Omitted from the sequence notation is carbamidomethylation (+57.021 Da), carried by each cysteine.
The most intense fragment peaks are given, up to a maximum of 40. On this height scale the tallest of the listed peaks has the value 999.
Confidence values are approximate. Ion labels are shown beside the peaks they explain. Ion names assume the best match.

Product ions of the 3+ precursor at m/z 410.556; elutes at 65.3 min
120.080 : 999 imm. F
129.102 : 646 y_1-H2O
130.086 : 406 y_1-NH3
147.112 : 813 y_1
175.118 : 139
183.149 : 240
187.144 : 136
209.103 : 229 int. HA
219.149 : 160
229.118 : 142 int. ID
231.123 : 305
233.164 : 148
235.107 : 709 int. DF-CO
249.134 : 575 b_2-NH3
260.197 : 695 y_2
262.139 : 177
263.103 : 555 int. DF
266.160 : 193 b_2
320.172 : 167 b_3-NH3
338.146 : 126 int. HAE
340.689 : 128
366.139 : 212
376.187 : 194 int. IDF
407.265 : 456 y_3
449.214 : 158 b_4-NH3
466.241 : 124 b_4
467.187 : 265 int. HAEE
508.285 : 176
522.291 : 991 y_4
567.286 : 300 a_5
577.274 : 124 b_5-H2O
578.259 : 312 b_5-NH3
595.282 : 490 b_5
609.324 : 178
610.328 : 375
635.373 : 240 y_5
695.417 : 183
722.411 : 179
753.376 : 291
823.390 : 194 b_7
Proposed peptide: KHAEEIDFLK
Estimated probability: 99%
Alternatives: nothing close
Elemental formula: C56H88N14O17
Explained intensity: 77%
Backbone bonds with an ion: 7 of 9

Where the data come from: Recorded for this sample: organism: Cuerna striata; material: spermatostyles (pooled from several males); extract: SDS-PAGE gel slice, in-gel tryptic digest; fraction: gel slice 3. The sample was digested using trypsin. Acquisition instrument: Orbitrap Fusion Lumos.